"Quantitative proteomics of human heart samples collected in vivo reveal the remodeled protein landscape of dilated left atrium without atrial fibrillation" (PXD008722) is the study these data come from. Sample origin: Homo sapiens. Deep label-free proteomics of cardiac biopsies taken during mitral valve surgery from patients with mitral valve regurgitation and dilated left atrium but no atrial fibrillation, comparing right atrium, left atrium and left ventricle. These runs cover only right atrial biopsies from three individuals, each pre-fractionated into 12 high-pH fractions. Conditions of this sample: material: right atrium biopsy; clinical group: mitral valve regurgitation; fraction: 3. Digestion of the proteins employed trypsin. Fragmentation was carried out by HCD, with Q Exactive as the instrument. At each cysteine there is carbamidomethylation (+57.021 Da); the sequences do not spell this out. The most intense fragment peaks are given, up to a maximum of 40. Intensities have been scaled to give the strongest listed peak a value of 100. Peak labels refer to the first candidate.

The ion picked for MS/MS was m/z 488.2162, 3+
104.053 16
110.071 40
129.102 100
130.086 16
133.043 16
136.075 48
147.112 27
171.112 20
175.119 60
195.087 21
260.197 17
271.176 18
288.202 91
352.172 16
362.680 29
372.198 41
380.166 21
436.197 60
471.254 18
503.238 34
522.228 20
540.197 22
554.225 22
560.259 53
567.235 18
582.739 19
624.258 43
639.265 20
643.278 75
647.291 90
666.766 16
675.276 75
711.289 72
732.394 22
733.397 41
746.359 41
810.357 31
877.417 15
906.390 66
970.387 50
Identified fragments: imm(M) 104.053 | imm(H) 110.071 | imm(C(cam)) 133.043 | b(2) 171.112 | y(1) 175.119 | a(3) 271.176 | y(4)-CH4SO 372.198 | internal-GQGH 380.166 | y(4) 436.197 | y(5)-CH4SO 503.238 | y(10)-CH4SO++ 522.228 | y(10)++ 554.225 | y(6)-CH4SO 560.259 | y(5) 567.235 | y(11)++ 582.739 | y(6) 624.258 | y(13)-CH4SO++ 643.278 | y(7)-CH4SO 647.291 | y(13)-NH3++ 666.766 | y(13)++ 675.276 | y(7) 711.289 | y(8)-CH4SO 746.359 | y(8) 810.357 | y(9)-CH4SO 906.390 | y(9) 970.387
Proposed peptide: IGQGHCVSGMGM(ox)GR
How sure: fairly high
PTMs: oxidation on M12 | Error: -0.5 ppm | Intensity explained: 67% | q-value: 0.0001 | Source protein: Fibrillin-1 (FBN1, P35555) | Protein positions: 2681-2694 | Species: Homo sapiens | Order taken from the database: G11-G13